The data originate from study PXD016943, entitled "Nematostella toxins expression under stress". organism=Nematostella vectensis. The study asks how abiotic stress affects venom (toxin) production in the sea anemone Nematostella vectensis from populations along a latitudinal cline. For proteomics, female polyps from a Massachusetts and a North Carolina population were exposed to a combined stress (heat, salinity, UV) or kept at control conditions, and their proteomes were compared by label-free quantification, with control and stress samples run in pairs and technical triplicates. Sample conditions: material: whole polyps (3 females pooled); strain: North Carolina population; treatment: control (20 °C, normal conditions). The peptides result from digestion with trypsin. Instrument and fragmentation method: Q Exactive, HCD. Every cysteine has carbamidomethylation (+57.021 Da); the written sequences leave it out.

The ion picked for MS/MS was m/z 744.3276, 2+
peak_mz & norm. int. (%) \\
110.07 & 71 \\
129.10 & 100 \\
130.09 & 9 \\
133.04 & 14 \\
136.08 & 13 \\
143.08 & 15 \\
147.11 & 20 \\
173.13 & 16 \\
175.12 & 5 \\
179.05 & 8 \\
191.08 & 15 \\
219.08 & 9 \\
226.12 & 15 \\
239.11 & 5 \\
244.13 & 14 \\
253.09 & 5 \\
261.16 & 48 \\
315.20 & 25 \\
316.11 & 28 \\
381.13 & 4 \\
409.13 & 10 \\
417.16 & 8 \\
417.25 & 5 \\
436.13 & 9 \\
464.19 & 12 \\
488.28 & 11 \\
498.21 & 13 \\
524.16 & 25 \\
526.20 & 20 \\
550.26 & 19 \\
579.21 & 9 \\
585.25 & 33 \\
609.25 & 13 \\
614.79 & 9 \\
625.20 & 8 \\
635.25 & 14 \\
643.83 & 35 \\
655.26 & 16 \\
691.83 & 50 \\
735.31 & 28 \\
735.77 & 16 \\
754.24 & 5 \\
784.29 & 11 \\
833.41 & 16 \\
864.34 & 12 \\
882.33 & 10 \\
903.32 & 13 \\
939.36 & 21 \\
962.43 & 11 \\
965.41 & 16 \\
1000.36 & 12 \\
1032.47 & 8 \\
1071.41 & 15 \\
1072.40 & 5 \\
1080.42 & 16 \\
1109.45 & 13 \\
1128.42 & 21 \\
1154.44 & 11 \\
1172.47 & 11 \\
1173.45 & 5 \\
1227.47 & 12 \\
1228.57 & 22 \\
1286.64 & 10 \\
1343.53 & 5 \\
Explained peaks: y1 147.11; y2 261.16; y4 417.25; y5 488.28; y8 833.41; y9 962.43; y10++ 550.26; b4 526.20; b5 655.26; b6 784.29; b8 1000.36; b9 1071.41; b10 1128.42; b11 1227.47; y1-H2O 129.10; y1-NH3 130.09; y2-NH3 244.13; a4 498.21; p-H2O++ 735.31; imm(H) 110.07; imm(Y) 136.08
What it could be:
1) (-17.03)-QNYHEESEAGVNK	secure
Chemical formula: C62H90N18O25; Calculated mass: 1486.6325 Da; Intensity explained: 45%; Bond coverage: 9 of 12; Residues whose order the peaks leave open: Q1-Y3, S7-E8